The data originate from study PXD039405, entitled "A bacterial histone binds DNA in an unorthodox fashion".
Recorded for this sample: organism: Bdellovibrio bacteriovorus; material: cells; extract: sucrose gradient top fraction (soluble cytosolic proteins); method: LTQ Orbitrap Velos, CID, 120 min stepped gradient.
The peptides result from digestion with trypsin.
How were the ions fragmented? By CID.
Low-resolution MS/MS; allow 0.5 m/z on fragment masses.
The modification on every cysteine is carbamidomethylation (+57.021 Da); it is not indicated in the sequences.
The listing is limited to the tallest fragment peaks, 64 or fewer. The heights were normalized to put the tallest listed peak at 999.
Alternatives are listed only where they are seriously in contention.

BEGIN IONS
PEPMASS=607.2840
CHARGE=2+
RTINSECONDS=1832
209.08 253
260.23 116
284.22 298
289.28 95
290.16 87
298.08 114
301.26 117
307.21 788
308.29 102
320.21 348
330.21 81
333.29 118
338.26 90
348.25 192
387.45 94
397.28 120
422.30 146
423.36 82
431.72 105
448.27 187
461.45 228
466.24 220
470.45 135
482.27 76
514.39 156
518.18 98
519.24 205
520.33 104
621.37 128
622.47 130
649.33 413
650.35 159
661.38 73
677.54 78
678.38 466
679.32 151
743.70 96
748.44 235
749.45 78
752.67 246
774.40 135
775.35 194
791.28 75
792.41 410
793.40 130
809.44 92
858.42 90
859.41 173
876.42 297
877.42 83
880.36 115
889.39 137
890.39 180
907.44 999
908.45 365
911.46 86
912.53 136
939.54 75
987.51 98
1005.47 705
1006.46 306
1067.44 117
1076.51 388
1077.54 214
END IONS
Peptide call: HAEQVLNDCK (confident, 99%)
Modified residues: only the fixed ones; Chemical formula: C49H80N16O18S; Theoretical neutral mass: 1212.5557 Da; Error: -1.9 ppm; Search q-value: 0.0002
Fragment annotation: y2 at 307.21, y3 at 422.30, y5 at 649.33, y6 at 748.44, y7 at 876.42, y8 at 1005.47, y9 at 1076.51, b2 at 209.08, b3 at 338.26, b4 at 466.24, b6 at 678.38, b7 at 792.41, b8 at 907.44, b9 at 1067.44, y4-H2O at 518.18, y4-NH3 at 519.24, y7-H2O at 858.42, y7-NH3 at 859.41, y8-H2O at 987.51, b3-H2O at 320.21, b4-H2O at 448.27, b6-NH3 at 661.38, b7-H2O at 774.40, b7-NH3 at 775.35, b8-H2O at 889.39, b8-NH3 at 890.39, y5 M+1 at 650.35, b6 M+1 at 679.32, y6 M+1 at 749.45, b7 M+1 at 793.40, y7 M+1 at 877.42, b8 M+1 at 908.45, y8 M+1 at 1006.46, y9 M+1 at 1077.54